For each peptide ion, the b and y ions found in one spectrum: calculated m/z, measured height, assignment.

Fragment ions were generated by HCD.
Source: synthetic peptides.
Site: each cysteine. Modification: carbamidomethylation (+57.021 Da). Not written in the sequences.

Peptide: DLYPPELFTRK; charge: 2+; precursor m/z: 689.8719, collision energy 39
147.113:110 = y1
229.118:450 = b2
303.214:40 = y2
332.711:20 = y5^2
392.182:30 = b3
397.232:20 = y6^2
404.262:80 = y3
445.758:749 = y7^2
489.234:20 = b4
494.285:999 = y8^2
551.330:210 = y4
575.816:10 = y9^2
664.414:410 = y5
793.457:280 = y6
890.509:999 = y7
987.562:909 = y8
1150.625:50 = y9

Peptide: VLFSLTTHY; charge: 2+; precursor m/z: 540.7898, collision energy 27
182.081:10 = y1
213.160:410 = b2
319.140:110 = y2
360.228:30 = b3
420.188:50 = y3
434.714:80 = y7^2
447.260:20 = b4
521.235:110 = y4
634.320:120 = y5
721.352:350 = y6
868.420:999 = y7
981.504:110 = y8

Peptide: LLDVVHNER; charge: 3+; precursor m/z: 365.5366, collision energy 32
175.119:200 = y1
227.175:40 = b2
278.135:619 = y4^2
304.162:70 = y2
327.670:320 = y5^2
342.202:10 = b3
377.204:100 = y6^2
418.204:430 = y3
434.717:170 = y7^2
491.259:60 = y8^2
555.263:999 = y4
654.332:609 = y5
753.400:140 = y6
868.427:140 = y7

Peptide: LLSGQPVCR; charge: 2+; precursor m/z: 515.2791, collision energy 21
175.119:20 = y1
227.175:420 = b2
314.207:80 = b3
335.150:20 = y2
371.229:20 = b4
402.195:140 = y7^2
458.737:90 = y8^2
499.287:160 = b5
531.271:529 = y4
659.329:50 = y5
695.409:10 = b7
716.351:140 = y6
803.383:999 = y7
916.467:40 = y8

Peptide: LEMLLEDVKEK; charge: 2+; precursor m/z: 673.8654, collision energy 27
147.113:80 = y1
243.134:999 = b2
276.155:80 = y2
374.174:549 = b3
404.250:110 = y3
430.740:30 = y7^2
487.258:260 = b4
503.319:150 = y4
552.802:719 = y9^2
600.343:80 = b5
617.323:250 = y10^2
618.346:190 = y5
729.385:80 = b6
747.388:549 = y6
844.412:50 = b7
860.472:809 = y7
943.480:30 = b8
973.556:430 = y8
1104.597:559 = y9
1200.618:60 = b10
1233.640:70 = y10

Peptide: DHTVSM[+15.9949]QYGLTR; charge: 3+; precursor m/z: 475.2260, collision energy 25
175.119:80 = y1
253.093:60 = b2
276.167:80 = y2
305.171:50 = y5^2
344.142:50 = b6^2
354.141:40 = b3
369.201:20 = y6^2
389.251:70 = y3
408.171:90 = b7^2
442.718:20 = y7^2
446.272:999 = y4
453.209:90 = b4
489.703:50 = b8^2
540.241:70 = b5
609.336:340 = y5
687.277:130 = b6
737.394:100 = y6
815.335:230 = b7

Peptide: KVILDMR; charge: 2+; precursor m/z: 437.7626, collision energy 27
175.119:54 = y1
228.171:87 = b2
306.159:890 = y2
341.255:43 = b3
421.186:65 = y3
534.270:228 = y4
569.366:109 = b5
647.354:999 = y5
746.423:575 = y6

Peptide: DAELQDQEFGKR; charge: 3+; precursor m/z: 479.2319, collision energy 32
175.119:418 = y1
187.071:999 = b2
254.156:71 = y4^2
303.214:61 = y2
316.114:408 = b3
318.677:20 = y5^2
360.235:408 = y3
382.706:122 = y6^2
429.198:41 = b4
440.220:326 = y7^2
504.249:408 = y8^2
507.304:489 = y4
560.791:510 = y9^2
625.312:204 = y10^2
636.346:296 = y5
660.831:20 = y11^2
764.405:235 = y6
879.432:520 = y7
1007.490:143 = y8